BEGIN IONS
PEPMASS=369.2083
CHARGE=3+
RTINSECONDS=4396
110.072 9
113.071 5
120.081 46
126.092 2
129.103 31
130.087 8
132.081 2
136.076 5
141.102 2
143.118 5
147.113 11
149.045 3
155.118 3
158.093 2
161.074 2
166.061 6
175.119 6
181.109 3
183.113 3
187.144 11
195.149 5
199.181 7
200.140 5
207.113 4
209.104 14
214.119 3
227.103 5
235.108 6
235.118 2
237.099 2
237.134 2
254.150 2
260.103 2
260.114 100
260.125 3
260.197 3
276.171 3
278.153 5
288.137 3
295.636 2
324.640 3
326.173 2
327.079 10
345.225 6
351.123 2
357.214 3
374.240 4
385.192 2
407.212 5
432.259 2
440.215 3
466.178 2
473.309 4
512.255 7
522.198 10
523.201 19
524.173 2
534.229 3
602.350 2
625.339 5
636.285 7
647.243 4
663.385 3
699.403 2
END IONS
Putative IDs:
1) FKMPEVNIK, very high, 99%
Mods: none; Chemical formula: C51H84N12O13S; Bonds covered: 7 of 8; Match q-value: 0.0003; Protein match: AHNAK nucleoprotein (Ahnak, E9Q616); Residues: 2935-2943; Protein's organism: Mus musculus; Order taken from the database: F1-K2
What each peak is:
147.11 → y_1+
260.20 → y_2+
374.24 → y_3+
473.31 → y_4+
602.35 → y_5+
699.40 → y_6+
276.17 → b_2+
407.21 → b_3+
129.10 → y_1-H2O+
130.09 → y_1-NH3+
357.21 → y_3-NH3+
326.17 → PEV internal
440.22 → PEVN internal
120.08 → F immonium

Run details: The sample was taken from Mus musculus. AT2 cells isolated, proteins extracted by MPLEx, reduced, alkylated, trypsin digested, C18 desalted; nanoLC (70 cm C18) on Q Exactive HF-X, data-dependent HCD, label-free. Recorded for this sample: strain: C57BL/6J; material: isolated lung alveolar type 2 cells; genotype: Sftpc I73T knock-in with Emc3 deletion in AT2 cells (I73T/CreERT;Emc3 flox/flox). The sample was digested using trypsin. MS2 fragmentation method: HCD.